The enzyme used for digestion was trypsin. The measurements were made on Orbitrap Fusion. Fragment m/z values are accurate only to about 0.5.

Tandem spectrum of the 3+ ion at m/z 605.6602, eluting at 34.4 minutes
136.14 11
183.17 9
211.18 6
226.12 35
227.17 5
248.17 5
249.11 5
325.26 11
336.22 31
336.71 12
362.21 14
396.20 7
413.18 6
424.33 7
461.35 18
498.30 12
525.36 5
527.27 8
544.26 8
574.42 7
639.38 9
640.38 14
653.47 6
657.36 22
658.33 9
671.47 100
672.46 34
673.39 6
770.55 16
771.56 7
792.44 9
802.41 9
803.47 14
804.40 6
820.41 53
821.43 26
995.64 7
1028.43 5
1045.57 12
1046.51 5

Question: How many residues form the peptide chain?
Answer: It contains 15 residues.

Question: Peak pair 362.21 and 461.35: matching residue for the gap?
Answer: Gap 99.14: valine (V), residue mass 99.07.

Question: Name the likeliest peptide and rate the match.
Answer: QHFMLYPQVPIVNTK
Reliability: 99%

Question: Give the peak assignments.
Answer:
y3 +NTK	362.21
y4 +V	461.35
y5 +I	574.42
y6 +P	671.47
y6(2+)	336.22
y7 +V	770.55
y9 +PQ	995.64
y9(2+)	498.30
b3 +QHF	413.18
b4 +M	544.26
b5 +L	657.36
b6 +Y	820.41
b8 +PQ	1045.57
y6-H2O	653.47
b3-NH3	396.20
b4-NH3	527.27
b5-H2O	639.38
b5-NH3	640.38
b6-H2O	802.41
b6-NH3	803.47
b8-NH3	1028.43
a6	792.44
imm. Y	136.14
b5 13C	658.33
y6 13C	672.46
y7 13C	771.56
b6-NH3 13C	804.40
b6 13C	821.43
b8 13C	1046.51

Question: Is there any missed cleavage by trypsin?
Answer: The peptide contains none.